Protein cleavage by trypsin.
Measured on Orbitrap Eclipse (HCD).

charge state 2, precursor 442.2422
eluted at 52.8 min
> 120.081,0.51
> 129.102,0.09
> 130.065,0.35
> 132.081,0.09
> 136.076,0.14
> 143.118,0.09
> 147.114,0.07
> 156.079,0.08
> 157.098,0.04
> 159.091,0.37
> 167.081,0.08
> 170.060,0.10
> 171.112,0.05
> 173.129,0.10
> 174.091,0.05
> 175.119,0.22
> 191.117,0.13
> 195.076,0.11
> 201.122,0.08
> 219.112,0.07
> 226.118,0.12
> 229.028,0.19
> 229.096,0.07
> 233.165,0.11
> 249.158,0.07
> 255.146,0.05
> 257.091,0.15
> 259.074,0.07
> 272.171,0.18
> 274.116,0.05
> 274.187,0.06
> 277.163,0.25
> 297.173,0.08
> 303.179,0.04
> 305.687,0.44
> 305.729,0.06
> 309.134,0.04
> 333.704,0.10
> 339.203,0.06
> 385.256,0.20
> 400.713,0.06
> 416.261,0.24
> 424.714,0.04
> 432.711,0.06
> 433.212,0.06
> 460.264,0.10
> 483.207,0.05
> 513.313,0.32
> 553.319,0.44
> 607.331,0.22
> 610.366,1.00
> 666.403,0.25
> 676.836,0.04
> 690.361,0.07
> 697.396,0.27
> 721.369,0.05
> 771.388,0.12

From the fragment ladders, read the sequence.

Precursor m/z 442.2422 at 2+ works out to 882.470 Da neutral mass.

With water plus a proton (19.018) as the starting point, the y ladder from the C-terminus reads:
y1 175.119: +156.101 = R
y2 272.171: +97.052 = P
y3 385.256: +113.085 = L/I
y4 513.313: +128.057 = Q
y5 610.366: +97.053 = P
y6 697.396: +87.030 = S
Gap between the last y ion and the whole peptide (MH+): 186.08 = W

The matched peptide reads WSPQIPR and has a calculated mass of 882.471 Da. The ladders do not distinguish L from I.

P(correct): 0.99
Fragment assignments: 159.091 -> Imm-W, 175.119 -> y1, 255.146 -> y2-NH3, 272.171 -> y2, 274.116 -> b2, 297.173 -> y5-NH3^2+, 305.687 -> y5^2+, 339.203 -> int(PQI), 385.256 -> y3, 513.313 -> y4, 610.366 -> y5, 697.396 -> y6